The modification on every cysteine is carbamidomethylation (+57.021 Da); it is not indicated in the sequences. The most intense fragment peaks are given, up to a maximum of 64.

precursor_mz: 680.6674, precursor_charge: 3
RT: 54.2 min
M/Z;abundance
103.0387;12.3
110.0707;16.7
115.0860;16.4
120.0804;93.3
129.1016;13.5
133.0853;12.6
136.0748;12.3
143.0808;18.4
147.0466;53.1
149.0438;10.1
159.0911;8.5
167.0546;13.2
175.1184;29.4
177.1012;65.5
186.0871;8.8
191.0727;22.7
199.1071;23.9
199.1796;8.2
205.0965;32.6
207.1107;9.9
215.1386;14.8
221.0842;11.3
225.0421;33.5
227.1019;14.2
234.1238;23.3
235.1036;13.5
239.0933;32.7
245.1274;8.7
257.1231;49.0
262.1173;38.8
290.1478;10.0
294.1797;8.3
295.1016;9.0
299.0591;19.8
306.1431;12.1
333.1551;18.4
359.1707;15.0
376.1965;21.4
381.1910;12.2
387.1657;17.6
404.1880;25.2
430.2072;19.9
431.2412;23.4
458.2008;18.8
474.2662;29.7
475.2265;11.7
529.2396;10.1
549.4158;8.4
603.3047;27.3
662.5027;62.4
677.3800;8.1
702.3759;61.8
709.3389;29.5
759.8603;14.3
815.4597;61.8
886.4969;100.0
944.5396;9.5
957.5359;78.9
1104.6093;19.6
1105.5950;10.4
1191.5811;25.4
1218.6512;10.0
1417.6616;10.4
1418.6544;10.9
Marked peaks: [(294.18, "y2 +FK"), (431.24, "y3 +H"), (677.38, "y5 +FV"), (1191.58, "y11"), (1417.66, "y13 +PQ(+0.98)"), (709.34, "y13(2+)"), (759.86, "y14(2+) +T"), (205.10, "b2 +GF"), (262.12, "b3 +G"), (129.10, "y1-H2O"), (177.10, "a2"), (234.12, "a3"), (110.07, "imm(H)"), (120.08, "imm(F)"), (1418.65, "y13 iso1")]
Best match: GFGFITPQ(+0.98)GGGDDLFVHFK - 0.90
Mods: deamidation on Q8 | Monoisotopic mass: 2038.9789 Da | Precursor error: +0.7 ppm

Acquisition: The enzyme used for digestion was trypsin. Acquisition instrument: Q Exactive HF-X.